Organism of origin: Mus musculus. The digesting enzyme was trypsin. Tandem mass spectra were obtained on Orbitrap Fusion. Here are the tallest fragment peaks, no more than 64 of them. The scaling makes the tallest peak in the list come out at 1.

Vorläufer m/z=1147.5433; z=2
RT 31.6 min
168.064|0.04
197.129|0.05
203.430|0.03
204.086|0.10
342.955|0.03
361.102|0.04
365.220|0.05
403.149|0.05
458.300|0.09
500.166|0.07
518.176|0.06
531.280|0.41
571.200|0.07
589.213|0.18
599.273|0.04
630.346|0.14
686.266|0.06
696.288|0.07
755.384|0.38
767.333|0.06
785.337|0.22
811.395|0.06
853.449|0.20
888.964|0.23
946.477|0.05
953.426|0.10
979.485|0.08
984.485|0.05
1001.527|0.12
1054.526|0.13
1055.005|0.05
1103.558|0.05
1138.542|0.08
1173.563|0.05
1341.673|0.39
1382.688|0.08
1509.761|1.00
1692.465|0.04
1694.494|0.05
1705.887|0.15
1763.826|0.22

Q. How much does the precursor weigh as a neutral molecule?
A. 2293.072 Da. Working: subtract the proton mass 1.00728 from the m/z, then multiply by 2.

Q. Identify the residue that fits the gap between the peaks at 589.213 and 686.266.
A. Measured gap 97.053 versus residue mass 97.053: a match to proline (P).

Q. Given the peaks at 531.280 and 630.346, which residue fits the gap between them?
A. Gap: 99.066 | Match: valine (V) | Residue mass: 99.068

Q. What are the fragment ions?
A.
531.28  y5
630.35  y6
1001.53  y9
1341.67  y13
1509.76  y15
755.38  y15^2+
1705.89  y17
853.45  y17^2+
888.96  y18^2+
946.48  y19^2+
1054.53  y21^2+
403.15  b4
518.18  b5
589.21  b6
686.27  b7
785.34  b8
953.43  b10
1763.83  b18
500.17  b5-H2O
571.20  b6-H2O
1138.54  precursor-H2O^2+
197.13  int PV
365.22  int APVP

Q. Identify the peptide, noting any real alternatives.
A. ADTDDAPVPAPAGDQKDVPASEK (prob. 0.99)

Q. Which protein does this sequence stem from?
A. Nucleobindin-1 (Nucb1, Q02819), residues 420 to 442.

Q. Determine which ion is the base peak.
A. The ion at m/z 1509.761 is y15, corresponding to the last 15 residues (PAPAGDQKDVPASEK), charge 1+.

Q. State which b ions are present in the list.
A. b4, b5, b6, b7, b8, b10 and b18.